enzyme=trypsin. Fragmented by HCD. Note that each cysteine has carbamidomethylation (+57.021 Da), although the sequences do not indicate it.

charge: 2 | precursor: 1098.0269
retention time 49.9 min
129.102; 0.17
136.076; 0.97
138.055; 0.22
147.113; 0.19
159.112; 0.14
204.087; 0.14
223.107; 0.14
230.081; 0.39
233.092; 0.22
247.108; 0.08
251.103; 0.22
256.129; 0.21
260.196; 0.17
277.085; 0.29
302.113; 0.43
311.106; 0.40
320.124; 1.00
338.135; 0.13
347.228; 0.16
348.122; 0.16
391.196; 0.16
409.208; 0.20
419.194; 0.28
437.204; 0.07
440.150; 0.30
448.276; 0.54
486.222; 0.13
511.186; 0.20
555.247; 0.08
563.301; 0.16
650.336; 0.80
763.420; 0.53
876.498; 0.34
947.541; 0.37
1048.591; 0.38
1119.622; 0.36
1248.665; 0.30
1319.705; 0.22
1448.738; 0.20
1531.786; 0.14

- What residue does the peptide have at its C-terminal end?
  Lysine (K)

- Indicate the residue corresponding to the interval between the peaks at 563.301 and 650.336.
  They sit 87.035 apart, and that matches serine (S) (residue mass 87.032).

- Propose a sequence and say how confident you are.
  YSSVYM[+15.9949]EAEATALLSDTSLK
ID confidence: secure

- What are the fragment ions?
  129.102: y1-H2O, 136.076: Imm-Y, 147.113: y1, 223.107: a2, 233.092: b2-H2O, 251.103: b2, 260.196: y2, 277.085: internal M[+15.9949]E, 311.106: internal YM[+15.9949], 320.124: b3-H2O, 338.135: b3, 347.228: y3, 348.122: internal M[+15.9949]EA, 409.208: a4, 419.194: b4-H2O, 437.204: b4, 440.150: internal YM[+15.9949]E, 448.276: y4, 511.186: internal YM[+15.9949]EA, 563.301: y5, 650.336: y6, 763.420: y7, 876.498: y8, 947.541: y9, 1048.591: y10, 1119.622: y11, 1248.665: y12, 1319.705: y13, 1448.738: y14, 1531.786: y15-CH4SO

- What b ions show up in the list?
  b2, b3 and b4.

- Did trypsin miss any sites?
  Missed cleavages: none.

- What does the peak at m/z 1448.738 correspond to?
  m/z 1448.738, ion y14, the last 14 residues (EAEATALLSDTSLK), charge 1+.

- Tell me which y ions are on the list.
  y1, y2, y3, y4, y5, y6, y7, y8, y9, y10, y11, y12, y13 and y14.